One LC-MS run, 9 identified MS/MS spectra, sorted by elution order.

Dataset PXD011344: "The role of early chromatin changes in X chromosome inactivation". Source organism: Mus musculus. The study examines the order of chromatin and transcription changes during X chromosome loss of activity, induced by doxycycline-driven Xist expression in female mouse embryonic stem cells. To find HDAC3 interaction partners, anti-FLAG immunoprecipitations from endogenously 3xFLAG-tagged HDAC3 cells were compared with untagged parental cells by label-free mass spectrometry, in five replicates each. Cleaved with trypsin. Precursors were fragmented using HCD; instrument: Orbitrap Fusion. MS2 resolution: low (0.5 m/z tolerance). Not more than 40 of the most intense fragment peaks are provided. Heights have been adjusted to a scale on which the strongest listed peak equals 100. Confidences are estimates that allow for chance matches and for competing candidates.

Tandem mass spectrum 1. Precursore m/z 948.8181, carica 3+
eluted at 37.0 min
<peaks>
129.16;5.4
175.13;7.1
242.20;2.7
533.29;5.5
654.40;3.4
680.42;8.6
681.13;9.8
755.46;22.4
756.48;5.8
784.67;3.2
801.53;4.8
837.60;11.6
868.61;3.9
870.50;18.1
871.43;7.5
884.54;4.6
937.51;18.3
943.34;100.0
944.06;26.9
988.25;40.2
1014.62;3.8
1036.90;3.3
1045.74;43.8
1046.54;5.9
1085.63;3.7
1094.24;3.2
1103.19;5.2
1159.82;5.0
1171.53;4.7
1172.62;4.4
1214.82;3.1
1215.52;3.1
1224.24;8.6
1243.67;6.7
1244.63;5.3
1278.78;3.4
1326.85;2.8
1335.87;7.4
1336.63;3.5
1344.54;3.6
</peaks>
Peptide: LQRELDDATEANEGLSREVSTLKNR, probability 99%
Elemental formula: C116H198N38O45; Calculated mass: 2843.4373 Da; Observed mass: 2843.432 Da
Ions assigned: y19 2+ at 1045.74, y18 2+ at 988.25, b6 at 755.46, b7 at 870.50, y15 2+ at 837.60, y22 2+ at 1224.24, y12 2+ at 680.42, b7 isotope at 871.43, b24 2+ at 1335.87, y1 at 175.13, b6 isotope at 756.48, y20 2+ at 1103.19, y21 2+ at 1159.82, b10 at 1171.53, y23 3+ at 868.61, y9-NH3 at 1085.63, b23 2+ at 1278.78, y20-H2O 2+ at 1094.24, b24-H2O 2+ at 1326.85, b2 at 242.20

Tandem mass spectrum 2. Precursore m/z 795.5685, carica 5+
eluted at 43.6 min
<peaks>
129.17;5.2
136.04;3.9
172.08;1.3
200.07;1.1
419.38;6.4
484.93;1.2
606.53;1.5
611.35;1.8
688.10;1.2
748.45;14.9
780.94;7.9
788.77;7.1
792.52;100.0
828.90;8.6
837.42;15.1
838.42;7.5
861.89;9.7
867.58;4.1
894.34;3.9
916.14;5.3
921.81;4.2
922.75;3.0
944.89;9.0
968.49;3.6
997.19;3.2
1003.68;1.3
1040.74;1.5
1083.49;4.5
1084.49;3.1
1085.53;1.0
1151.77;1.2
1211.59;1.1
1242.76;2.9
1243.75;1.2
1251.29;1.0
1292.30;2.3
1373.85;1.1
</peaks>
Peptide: QASDKEERPSQGDDSENSRLAAEVYKDMPETSFTR, probability 90%
Elemental formula: C163H257N49O65S; Calculated mass: 3972.8032 Da; Observed mass: 3972.806 Da
Ions assigned: y7 at 837.42, b24-NH3 3+ or b24-H2O 3+ at 861.89, y7 isotope at 838.42, y7 2+ at 419.38, y9 at 1083.49, b25 3+ at 921.81, b24 3+ at 867.58, Y immonium at 136.04, y8 at 968.49, y9 isotope at 1084.49, y5 at 611.35, y10 at 1211.59

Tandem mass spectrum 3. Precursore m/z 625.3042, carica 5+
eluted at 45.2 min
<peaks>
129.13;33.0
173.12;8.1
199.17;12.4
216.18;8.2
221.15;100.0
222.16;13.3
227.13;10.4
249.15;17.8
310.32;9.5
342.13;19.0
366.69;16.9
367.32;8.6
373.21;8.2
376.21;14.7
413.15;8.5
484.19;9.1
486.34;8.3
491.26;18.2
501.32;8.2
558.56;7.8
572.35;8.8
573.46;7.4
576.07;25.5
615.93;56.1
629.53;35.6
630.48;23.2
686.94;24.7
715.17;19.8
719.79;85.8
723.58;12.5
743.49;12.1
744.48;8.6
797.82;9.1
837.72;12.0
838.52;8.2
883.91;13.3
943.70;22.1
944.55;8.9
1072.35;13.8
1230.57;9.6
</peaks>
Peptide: TFPEDAAKEFTPDEVSKPTANDIKDGGSR, probability 90%
Elemental formula: C134H208N36O50; Calculated mass: 3121.4840 Da; Observed mass: 3121.485 Da
Ions assigned: a2 at 221.15, y12 2+ at 615.93, y18 3+ at 629.53, y18 2+ at 943.70, y5 at 491.26, b2 at 249.15, y7 2+ or b7 2+ at 366.69, y4 at 376.21, y14 2+ at 723.58, y16 2+ at 837.72, y12 at 1230.57, y6 2+ at 310.32, y22 3+ or b22 3+ at 797.82, b5-H2O at 572.35

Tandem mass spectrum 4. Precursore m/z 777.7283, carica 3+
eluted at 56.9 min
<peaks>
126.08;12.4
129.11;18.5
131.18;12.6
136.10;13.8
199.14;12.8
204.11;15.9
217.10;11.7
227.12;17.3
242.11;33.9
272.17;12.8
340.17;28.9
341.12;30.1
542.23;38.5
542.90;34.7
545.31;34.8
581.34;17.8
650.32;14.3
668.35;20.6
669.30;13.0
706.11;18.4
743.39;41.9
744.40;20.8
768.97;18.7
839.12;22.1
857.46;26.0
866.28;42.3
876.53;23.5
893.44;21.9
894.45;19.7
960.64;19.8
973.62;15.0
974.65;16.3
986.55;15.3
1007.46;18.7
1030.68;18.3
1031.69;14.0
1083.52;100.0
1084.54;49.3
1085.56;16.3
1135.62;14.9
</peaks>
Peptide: IQPLEPDSPTGLPENPTPATEK, probability 90%
Elemental formula: C102H163N25O37; Calculated mass: 2330.1642 Da; Observed mass: 2330.163 Da
Ions assigned: y10 at 1083.52, y10 isotope at 1084.54, y7 at 743.39, y10 2+ at 542.23, y5 at 545.31, b2 at 242.11, y8 at 857.46, y7 isotope at 744.40, y1-H2O at 129.11, b5 at 581.34, y9 at 986.55, b11 at 1135.62

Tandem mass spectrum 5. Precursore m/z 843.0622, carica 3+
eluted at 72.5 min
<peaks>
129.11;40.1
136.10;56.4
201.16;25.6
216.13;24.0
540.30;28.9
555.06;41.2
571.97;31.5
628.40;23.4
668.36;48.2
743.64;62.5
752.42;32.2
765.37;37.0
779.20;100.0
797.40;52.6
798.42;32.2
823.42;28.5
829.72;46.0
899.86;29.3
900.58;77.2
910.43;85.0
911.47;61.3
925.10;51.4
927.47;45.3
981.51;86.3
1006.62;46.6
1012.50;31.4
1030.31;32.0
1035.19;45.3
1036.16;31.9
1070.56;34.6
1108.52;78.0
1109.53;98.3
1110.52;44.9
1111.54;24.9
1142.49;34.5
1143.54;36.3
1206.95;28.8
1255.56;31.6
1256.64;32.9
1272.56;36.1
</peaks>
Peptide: GFNTDHQTQLLYQASAMMVESR, probability 90%
Elemental formula: C107H167N31O36S2; Calculated mass: 2526.1631 Da; Observed mass: 2526.165 Da
Ions assigned: y10 at 1109.53, y9 at 981.51, y8 at 910.43, y8 isotope at 911.47, Y immonium at 136.10, y10 isotope at 1110.52, y11 at 1272.56, b10 at 1142.49, y6 at 752.42, b11 at 1255.56, b10 2+ at 571.97, y7 at 823.42

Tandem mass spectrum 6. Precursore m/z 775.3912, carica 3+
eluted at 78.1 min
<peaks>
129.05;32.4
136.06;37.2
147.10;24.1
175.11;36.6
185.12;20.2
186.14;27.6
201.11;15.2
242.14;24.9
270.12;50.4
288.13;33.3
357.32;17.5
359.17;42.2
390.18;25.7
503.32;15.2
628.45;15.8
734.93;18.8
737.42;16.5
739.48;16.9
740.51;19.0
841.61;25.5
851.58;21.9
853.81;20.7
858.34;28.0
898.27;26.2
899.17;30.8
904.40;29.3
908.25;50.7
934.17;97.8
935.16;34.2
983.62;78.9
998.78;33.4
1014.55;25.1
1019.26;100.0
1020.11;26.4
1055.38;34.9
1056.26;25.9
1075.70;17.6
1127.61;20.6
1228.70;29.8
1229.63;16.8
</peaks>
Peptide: SSLAVADSDHLTIYNAYLGWK, probability 99%
Elemental formula: C106H158N26O33; Calculated mass: 2323.1485 Da; Observed mass: 2323.152 Da
Ions assigned: y18 2+ at 1019.26, y16 2+ at 934.17, y17 2+ or b10 at 983.62, b3-H2O at 270.12, b4 at 359.17, Y immonium at 136.06, b2 at 175.11, b3 at 288.13, y1-H2O at 129.05, y10 at 1228.70, y15 2+ at 898.27, y3 at 390.18, y8 at 1014.55, y1 or a2 at 147.10, y7 at 851.58, y9 at 1127.61, y19 2+ at 1075.70, y10 isotope at 1229.63, y6 or b14 2+ at 737.42, y4 at 503.32

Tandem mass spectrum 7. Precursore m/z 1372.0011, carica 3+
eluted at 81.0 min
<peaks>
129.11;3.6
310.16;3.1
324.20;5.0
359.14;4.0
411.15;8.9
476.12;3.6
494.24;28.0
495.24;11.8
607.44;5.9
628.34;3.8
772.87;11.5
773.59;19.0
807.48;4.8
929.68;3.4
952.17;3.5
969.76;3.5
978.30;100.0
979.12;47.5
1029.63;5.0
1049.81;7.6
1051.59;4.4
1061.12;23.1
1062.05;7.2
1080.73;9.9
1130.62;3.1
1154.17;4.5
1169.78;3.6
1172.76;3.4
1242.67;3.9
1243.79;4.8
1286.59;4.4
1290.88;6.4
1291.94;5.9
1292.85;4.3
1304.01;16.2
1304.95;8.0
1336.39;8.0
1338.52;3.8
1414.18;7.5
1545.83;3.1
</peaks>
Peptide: SKGPLSQLCDTNEAVEETQEPPESPPLSASNASLLPSYK, probability 90%
Elemental formula: C176H281N45O66S; Calculated mass: 4112.9736 Da; Observed mass: 4112.981 Da
Ions assigned: y19 2+ at 978.30, y4 at 494.24, y4 isotope at 495.24, y15 2+ or b15 2+ at 772.87, b20 2+ at 1080.73, y5 at 607.44, b10 at 1029.63, y7 at 807.48, y1-H2O at 129.11, b18 2+ at 952.17, y18 2+ at 929.68, b11 at 1130.62, y2 at 310.16

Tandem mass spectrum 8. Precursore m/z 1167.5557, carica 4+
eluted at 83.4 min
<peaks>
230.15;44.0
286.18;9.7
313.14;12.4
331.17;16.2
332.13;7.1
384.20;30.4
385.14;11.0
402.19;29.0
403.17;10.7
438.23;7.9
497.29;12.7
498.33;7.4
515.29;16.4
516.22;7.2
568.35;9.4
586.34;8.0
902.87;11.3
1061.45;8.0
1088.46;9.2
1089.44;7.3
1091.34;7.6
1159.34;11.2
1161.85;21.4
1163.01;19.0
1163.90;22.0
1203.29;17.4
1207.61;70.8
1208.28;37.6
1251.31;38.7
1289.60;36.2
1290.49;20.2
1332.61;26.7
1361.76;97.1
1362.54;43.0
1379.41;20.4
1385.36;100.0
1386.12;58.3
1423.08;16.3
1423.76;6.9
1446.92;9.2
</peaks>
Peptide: TQTAIASEDMPNTLTEAEKLLTQHENIKNEIDNYEEDYQK, probability 90%
Elemental formula: C198H312N52O76S; Calculated mass: 4666.1868 Da; Observed mass: 4666.194 Da
Ions assigned: y35 3+ at 1385.36, y34 3+ at 1361.76, y30 3+ at 1207.61, b2 at 230.15, y31 3+ at 1251.31, y32 3+ at 1289.60, b4-H2O at 384.20, b4 at 402.19, a13 or y33 3+ at 1332.61, y9 at 1203.29, b5 at 515.29, y36 3+ at 1423.08, b3 at 331.17, b5-H2O at 497.29, b3-H2O at 313.14, b4 isotope at 403.17, b6-H2O at 568.35, y8 at 1088.46, b6 at 586.34, y3 at 438.23, y17 2+ at 1091.34, y8 isotope at 1089.44, b5 isotope at 516.22

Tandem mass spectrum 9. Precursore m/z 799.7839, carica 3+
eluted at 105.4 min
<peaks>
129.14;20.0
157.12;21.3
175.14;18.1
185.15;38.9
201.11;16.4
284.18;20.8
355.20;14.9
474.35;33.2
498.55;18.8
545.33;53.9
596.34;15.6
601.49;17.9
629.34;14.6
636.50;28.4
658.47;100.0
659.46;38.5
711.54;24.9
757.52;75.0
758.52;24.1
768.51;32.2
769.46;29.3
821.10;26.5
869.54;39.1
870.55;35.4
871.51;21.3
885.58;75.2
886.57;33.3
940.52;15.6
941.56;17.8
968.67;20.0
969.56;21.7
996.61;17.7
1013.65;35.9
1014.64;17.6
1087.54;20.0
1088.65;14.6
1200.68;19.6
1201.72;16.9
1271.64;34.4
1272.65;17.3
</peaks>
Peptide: ALVAQLKSESEDLQQVIASVLR, probability 99%
Elemental formula: C104H181N29O35; Calculated mass: 2396.3275 Da; Observed mass: 2396.330 Da
Ions assigned: y6 at 658.47, y8 at 885.58, y7 at 757.52, y5 at 545.33, b2 at 185.15, y6 isotope at 659.46, y9 at 1013.65, b12 at 1271.64, y8 isotope at 886.57, y4 at 474.35, b12 2+ at 636.50, b15 2+ at 821.10, y7 isotope at 758.52, a2 or y1-H2O at 157.12, b3 at 284.18, y1 at 175.14, y16 3+ at 601.49, y9-NH3 at 996.61, y9 isotope at 1014.64, b12 isotope at 1272.65, b9 at 940.52, b6 at 596.34, b4 at 355.20